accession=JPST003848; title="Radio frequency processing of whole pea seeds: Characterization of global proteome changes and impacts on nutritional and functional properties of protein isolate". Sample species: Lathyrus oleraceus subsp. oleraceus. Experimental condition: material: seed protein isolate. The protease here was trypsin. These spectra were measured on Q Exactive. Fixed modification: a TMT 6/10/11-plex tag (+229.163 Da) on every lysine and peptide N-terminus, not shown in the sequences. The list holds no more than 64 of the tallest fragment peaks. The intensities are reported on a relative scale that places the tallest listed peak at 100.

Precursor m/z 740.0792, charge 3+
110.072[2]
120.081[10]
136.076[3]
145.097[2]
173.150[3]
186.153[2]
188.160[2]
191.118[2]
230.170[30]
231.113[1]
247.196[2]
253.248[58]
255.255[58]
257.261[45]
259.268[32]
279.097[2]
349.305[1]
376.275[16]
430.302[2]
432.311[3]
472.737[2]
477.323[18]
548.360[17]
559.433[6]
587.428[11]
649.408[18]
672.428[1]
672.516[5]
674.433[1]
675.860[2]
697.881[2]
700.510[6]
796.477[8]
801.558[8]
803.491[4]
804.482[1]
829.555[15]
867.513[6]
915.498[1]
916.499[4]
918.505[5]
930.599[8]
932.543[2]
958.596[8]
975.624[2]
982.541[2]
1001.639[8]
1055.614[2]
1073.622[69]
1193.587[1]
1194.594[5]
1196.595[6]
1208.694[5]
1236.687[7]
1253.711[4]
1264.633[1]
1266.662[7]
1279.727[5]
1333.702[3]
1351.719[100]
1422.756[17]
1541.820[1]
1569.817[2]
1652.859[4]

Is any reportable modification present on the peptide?
No modifications to list.

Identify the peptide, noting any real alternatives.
{"KLEEDYDAFTATK": 0.99}

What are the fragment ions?
120.081 Imm-F, 136.076 Imm-Y, 230.170 tag ion, 279.097 DY internal, 376.275 y1, 477.323 y2, 548.360 y3, 559.433 a1, 587.428 b1, 649.408 y4, 672.516 a2, 700.510 b2, 796.477 y5, 801.558 a3, 829.555 b3, 867.513 y6, 930.599 a4, 958.596 b4, 982.541 y7, 1055.614 b5-H2O, 1073.622 b5, 1208.694 a6, 1236.687 b6, 1333.702 b7-H2O, 1351.719 b7, 1422.756 b8, 1541.820 a9, 1569.817 b9, 1652.859 b10-H2O

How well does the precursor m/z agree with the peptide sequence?
Theoretical m/z = 740.0785, thus error = +0.9 ppm.

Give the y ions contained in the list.
y1, y2, y3, y4, y5, y6 and y7.